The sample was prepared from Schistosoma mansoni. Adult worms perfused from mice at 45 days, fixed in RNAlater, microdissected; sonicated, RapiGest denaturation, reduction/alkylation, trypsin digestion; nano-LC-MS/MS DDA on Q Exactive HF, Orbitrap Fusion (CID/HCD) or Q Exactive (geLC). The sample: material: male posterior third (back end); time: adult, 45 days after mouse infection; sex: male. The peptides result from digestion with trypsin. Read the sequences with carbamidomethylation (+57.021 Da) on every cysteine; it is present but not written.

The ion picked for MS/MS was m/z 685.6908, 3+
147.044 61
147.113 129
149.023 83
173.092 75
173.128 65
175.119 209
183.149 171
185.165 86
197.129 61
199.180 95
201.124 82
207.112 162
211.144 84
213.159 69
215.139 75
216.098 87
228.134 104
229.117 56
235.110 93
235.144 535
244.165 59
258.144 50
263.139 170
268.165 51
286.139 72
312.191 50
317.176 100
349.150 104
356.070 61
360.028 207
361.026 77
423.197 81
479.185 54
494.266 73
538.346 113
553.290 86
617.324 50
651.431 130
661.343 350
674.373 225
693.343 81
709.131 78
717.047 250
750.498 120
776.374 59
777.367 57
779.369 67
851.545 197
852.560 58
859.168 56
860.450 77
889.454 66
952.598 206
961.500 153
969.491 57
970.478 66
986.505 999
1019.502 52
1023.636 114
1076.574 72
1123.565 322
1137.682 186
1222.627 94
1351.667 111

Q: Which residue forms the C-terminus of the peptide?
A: Arginine (R)

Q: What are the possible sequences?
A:
#1 YVATLGVEVHPLDFHTTR (99%)

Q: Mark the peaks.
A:
175.119 → y1+
235.144 → a2+
263.139 → b2+
286.139 → GVE internal
661.343 → y5+
776.374 → y6+
889.454 → y7+
986.505 → y8+
1123.565 → y9+
1222.627 → y10+
1351.667 → y11+

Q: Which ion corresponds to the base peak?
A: m/z 986.505 is labelled y8+, which refers to the last 8 residues (PLDFHTTR), charge 1+.

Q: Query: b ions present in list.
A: b2.